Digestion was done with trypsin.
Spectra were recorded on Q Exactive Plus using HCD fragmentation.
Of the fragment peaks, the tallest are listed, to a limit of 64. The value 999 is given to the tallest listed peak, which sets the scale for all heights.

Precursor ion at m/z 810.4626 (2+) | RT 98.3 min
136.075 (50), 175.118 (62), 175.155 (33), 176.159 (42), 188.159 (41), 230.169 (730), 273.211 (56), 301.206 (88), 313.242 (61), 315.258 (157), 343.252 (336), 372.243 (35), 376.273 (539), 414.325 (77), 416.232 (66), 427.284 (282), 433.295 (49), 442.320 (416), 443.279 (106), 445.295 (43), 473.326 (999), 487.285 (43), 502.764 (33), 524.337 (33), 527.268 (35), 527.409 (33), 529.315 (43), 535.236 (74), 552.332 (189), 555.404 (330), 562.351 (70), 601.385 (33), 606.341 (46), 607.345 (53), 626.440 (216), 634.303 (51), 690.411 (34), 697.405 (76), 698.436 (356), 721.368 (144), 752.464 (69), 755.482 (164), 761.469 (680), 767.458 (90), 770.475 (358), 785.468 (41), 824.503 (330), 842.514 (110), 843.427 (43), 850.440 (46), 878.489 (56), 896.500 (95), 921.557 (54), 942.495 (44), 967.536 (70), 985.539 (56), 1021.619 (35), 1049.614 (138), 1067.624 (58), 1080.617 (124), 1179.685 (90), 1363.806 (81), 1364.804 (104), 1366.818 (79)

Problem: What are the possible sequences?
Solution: [TMT6plex]-LVLAES[Phospho]PQPK[TMT6plex]
How sure: very high, 99%

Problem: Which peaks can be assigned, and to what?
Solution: 473.326 [y2]; 230.169 [tag ion]; 761.469 [precursor-98(2+)]; 376.273 [y1]; 442.320 [b2]; 698.436 [y4]; 343.252 [b1]; 824.503 [b6-98]; 555.404 [b3]; 626.440 [b4]; 755.482 [b5]; 315.258 [a1]; 1049.614 [b8-98]; 1080.617 [y8-98]; 896.500 [y6-98]; 1179.685 [y9-98]; 767.458 [y5-98]; 414.325 [a2]; 967.536 [y7-98]; 921.557 [b7-98]; 527.409 [a3]; 601.385 [y3]

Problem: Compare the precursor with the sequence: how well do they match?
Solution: Calculated m/z 810.4623 implies an error of +0.3 ppm.